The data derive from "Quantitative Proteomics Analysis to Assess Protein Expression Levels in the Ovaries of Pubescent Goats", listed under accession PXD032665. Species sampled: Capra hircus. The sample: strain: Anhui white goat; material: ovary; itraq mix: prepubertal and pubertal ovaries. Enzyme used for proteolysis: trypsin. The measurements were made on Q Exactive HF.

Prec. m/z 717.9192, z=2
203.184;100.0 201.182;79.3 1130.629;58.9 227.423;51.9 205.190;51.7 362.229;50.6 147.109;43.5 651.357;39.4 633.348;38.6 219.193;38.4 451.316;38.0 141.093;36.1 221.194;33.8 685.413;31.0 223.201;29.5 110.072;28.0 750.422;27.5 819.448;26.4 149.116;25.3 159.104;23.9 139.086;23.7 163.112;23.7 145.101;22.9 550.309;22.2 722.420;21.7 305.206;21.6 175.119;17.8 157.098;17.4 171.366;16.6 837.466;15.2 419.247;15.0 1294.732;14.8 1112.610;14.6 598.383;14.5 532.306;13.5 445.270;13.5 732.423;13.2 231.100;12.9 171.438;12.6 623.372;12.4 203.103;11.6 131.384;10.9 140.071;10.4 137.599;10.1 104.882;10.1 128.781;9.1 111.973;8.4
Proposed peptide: [iTRAQ8plex]-GTSTVSFK[iTRAQ8plex]
Estimated confidence: almost certain, 99%
Chemical formula: C50[13C]14H107N15[15N]2O19 | Monoisotopic mass: 1433.8340 Da | Precursor error: -7.0 ppm | Share of listed intensity explained: 27% | Cleavages seen: 6 of 7 | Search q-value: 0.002 | Order not fixed by the main ion series: T2-S3
Marked peaks: 362.229 (b1) | 445.270 (b2-H2O) | 451.316 (y1) | 532.306 (b3-H2O) | 550.309 (b3) | 598.383 (y2) | 633.348 (b4-H2O) | 651.357 (b4) | 685.413 (y3) | 732.423 (b5-H2O) | 750.422 (b5) | 819.448 (b6-H2O) | 837.466 (b6)